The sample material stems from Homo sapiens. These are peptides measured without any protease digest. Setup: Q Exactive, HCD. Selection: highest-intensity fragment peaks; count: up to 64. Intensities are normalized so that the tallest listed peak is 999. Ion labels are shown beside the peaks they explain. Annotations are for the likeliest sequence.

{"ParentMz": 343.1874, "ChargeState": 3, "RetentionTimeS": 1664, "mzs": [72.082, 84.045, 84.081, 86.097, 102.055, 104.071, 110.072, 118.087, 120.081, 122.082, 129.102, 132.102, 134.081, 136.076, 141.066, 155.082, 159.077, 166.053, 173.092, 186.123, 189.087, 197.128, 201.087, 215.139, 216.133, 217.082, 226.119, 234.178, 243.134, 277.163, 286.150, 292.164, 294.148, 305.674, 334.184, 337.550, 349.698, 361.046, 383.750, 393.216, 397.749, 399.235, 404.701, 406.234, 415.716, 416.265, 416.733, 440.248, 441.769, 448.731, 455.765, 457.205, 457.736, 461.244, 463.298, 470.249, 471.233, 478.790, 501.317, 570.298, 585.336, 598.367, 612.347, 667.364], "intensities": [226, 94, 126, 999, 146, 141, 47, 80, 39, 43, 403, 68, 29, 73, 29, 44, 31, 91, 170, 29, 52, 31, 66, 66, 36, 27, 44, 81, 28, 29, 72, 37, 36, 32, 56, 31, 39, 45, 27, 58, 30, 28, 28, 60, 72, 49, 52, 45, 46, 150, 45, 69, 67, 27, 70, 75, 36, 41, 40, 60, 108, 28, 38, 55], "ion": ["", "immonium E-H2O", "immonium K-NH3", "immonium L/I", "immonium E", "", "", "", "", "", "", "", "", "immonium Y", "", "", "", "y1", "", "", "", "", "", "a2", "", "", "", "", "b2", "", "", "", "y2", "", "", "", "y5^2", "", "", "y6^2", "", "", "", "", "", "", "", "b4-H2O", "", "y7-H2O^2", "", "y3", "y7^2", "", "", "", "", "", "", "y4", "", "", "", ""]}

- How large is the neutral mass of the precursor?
  It comes to 1026.540 Da, via (m/z − 1.00728) × 3.

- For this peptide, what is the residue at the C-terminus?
  Methionine, written M.

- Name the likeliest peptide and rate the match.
  IESKIYKM[Oxidation]
Match probability: 0.99

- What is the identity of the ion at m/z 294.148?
  For m/z 294.148, the assignment is y2: the last 2 residues (KM), charge 1+.

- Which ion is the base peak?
  Assignment for m/z 86.097: immonium L/I, i.e. the immonium ion of leucine or isoleucine.